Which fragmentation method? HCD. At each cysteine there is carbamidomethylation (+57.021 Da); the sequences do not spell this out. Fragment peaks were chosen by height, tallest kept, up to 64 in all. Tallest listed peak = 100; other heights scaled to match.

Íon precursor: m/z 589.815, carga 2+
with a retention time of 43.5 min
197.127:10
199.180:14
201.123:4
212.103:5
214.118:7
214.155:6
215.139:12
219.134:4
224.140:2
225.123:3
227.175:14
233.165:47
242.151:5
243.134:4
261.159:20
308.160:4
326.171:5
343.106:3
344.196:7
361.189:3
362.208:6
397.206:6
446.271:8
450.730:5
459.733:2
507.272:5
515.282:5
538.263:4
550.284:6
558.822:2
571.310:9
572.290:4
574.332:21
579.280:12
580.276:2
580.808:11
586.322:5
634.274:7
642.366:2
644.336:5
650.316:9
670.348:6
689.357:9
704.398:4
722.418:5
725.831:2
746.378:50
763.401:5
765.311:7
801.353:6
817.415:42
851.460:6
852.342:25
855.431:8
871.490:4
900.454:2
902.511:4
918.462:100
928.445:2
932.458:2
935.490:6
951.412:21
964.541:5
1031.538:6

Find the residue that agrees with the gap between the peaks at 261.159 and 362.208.
The residue matching the gap of 101.049 is threonine (T), residue mass 101.048.

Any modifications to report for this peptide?
No.

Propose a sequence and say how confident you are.
FLTAGDQGTLR - secure, 99%

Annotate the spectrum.
446.271 = y4, 574.332 = y5, 689.357 = y6, 746.378 = y7, 817.415 = y8, 918.462 = y9, 459.733 = y9²⁺, 1031.538 = y10, 261.159 = b2, 362.208 = b3, 900.454 = y9-H2O, 450.730 = y9-H2O²⁺, 507.272 = y10-H2O²⁺, 344.196 = b3-H2O, 233.165 = a2, 580.808 = prec-H2O²⁺, 197.127 = internal LT-H2O, 215.139 = internal LT

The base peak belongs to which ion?
m/z: 918.462 | Ion: y9 | Description: the last 9 residues (TAGDQGTLR), charge 1+

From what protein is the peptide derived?
Transducin beta-like protein 3 (TBL3, Q12788), residues 262 to 272.